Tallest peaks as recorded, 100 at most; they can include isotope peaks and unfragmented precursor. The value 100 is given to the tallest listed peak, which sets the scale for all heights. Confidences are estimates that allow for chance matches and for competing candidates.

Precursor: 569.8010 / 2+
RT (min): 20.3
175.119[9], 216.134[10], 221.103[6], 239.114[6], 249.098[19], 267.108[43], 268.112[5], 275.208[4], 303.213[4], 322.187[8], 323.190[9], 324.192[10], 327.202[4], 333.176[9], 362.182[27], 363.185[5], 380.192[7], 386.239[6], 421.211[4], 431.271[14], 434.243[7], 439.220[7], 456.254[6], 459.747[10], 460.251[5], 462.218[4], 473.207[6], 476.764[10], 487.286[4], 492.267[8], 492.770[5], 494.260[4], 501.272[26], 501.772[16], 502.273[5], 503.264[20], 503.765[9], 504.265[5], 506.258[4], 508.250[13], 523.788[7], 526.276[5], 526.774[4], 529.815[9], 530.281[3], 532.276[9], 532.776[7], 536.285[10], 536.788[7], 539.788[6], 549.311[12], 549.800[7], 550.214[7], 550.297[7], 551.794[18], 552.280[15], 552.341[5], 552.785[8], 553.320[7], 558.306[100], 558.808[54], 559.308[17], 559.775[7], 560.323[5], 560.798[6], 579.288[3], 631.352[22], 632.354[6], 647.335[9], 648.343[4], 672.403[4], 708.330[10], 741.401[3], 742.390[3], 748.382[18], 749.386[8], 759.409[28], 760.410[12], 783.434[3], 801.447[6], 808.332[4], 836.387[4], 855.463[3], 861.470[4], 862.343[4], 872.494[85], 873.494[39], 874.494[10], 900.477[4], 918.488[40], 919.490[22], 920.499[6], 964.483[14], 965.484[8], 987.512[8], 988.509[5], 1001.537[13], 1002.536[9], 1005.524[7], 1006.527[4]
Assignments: 872.494 is y(7); 267.108 is b(2); 873.494 is y(7) iso1; 759.409 is y(6); 362.182 is b(3)-H2O; 501.272 is y(8) 2+; 631.352 is y(5); 249.098 is b(2)-H2O; 501.772 is y(8) 2+ iso1; 964.483 is b(8); 431.271 is y(3); 1001.537 is y(8); 508.250 is b(4); 760.410 is y(6) iso1; 874.494 is y(7) iso2; 708.330 is b(6); 1002.536 is y(8) iso1; 175.119 is y(1); 492.267 is y(8)-H2O 2+; 965.484 is b(8) iso1; 380.192 is b(3); 560.798 is precursor-H2O 2+; 239.114 is a(2); 632.354 is y(5) iso1; 502.273 is y(8) 2+ iso2; 363.185 is b(3)-H2O iso1; 268.112 is b(2) iso1; 492.770 is y(8)-H2O 2+ iso1; 303.213 is y(2); 836.387 is b(7); 855.463 is y(7)-NH3; 742.390 is y(6)-NH3; 579.288 is b(5); 741.401 is y(6)-H2O
Proposed peptides:
* HELQAEQKR	very high, 99%
Modified residues: none
Elemental formula: C47H79N17O16
Monoisotopic mass: 1137.5891 Da
Matched intensity: 43%
Bonds covered: 8 of 8
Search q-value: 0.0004

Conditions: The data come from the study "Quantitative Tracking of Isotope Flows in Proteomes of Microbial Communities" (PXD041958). Experimental condition: organism: acid mine drainage microbial community; material: biofilm; time: time point 0; setting: laboratory bioreactor, 40 °C, aerobic. Enzyme used for proteolysis: trypsin. The instrument was LTQ Orbitrap Velos, and the fragmentation method was CID.